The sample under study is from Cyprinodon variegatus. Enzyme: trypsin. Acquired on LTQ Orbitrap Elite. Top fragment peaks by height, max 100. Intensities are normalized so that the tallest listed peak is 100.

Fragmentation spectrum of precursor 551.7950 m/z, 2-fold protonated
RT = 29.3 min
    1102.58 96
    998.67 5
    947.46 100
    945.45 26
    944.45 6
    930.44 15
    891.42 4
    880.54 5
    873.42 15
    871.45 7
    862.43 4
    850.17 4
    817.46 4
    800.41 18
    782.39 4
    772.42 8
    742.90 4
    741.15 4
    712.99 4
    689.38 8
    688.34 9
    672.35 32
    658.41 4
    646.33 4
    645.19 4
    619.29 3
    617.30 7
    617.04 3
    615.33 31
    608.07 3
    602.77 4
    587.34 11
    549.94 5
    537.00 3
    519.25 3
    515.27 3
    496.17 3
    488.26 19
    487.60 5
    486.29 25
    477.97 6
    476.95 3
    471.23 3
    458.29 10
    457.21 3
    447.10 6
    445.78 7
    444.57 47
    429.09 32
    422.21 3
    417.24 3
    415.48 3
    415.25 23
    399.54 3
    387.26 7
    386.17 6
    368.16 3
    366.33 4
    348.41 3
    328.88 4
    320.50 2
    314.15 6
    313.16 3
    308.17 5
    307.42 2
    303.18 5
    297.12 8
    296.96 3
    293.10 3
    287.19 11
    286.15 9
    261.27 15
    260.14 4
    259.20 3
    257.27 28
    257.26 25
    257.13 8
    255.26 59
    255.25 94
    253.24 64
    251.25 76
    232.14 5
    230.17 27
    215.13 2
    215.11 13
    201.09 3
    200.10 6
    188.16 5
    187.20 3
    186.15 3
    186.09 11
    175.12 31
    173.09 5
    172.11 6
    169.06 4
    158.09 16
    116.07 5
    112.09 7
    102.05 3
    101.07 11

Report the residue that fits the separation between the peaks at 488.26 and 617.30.
Taking the difference yields 129.04, in agreement with glutamate (E), residue mass 129.04.

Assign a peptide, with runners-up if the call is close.
(tmt)-GQAEGQAGR (high, 99%)

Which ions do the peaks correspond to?
imm. Q at 101.07 | imm. E at 102.05 | imm. R-NH3 at 112.09 | y1-NH3 at 158.09 | y1 at 175.12 | y2-NH3 at 215.11 | tag ion at 230.17 | y2 at 232.14 | int. GQA at 257.13 | a1 at 259.20 | y3-NH3 at 286.15 | b1 at 287.19 | y3 at 303.18 | int. GQAG at 314.15 | int. QAEG at 386.17 | a2 at 387.26 | b2 at 415.25 | a3 at 458.29 | y5-NH3 at 471.23 | b3 at 486.29 | y5 at 488.26 | a4 at 587.34 | b4 at 615.33 | y6 at 617.30 | b5 at 672.35 | y7 at 688.34 | a6 at 772.42 | b6 at 800.41 | b7 at 871.45 | precursor at 1102.58

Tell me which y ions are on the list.
y1, y2, y3, y5, y6 and y7.